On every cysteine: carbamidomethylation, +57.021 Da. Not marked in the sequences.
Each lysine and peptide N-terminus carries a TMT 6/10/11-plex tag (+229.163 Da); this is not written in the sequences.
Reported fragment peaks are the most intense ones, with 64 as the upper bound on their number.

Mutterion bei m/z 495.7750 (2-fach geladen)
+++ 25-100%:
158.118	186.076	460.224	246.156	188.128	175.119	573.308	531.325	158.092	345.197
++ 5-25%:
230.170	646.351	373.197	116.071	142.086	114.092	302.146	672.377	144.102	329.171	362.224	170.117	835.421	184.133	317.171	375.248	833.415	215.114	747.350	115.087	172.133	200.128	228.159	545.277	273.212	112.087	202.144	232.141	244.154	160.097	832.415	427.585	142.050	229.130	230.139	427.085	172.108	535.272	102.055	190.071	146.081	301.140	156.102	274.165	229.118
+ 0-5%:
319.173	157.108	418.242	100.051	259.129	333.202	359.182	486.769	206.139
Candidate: DDIVSGR [0.99]
Modified residues: only the fixed ones; Elemental formula: C38[13C]4H72N11[15N]O15; Monoisotopic mass: 989.5345 Da; Precursor error: +1.0 ppm; Intensity explained: 35%; Measured neutral mass: 989.535 Da; Stretches of unproven order: none
Peak assignments:
  460.224 b2
  175.119 y1
  573.308 b3
  531.325 y5
  158.092 y1-NH3
  345.197 b1
  230.170 intact tag
  646.351 y6
  302.146 y3-NH3
  672.377 b4
  215.114 y2-NH3
  112.087 Imm-R-NH3
  232.141 y2
  319.173 y3
  157.108 y1-H2O
  418.242 y4
  486.769 precursor-H2O(2+)

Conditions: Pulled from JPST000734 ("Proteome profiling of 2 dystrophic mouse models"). This sample is of Mus musculus origin. Digestion: trypsin. Spectra from Q Exactive, fragmentation method HCD.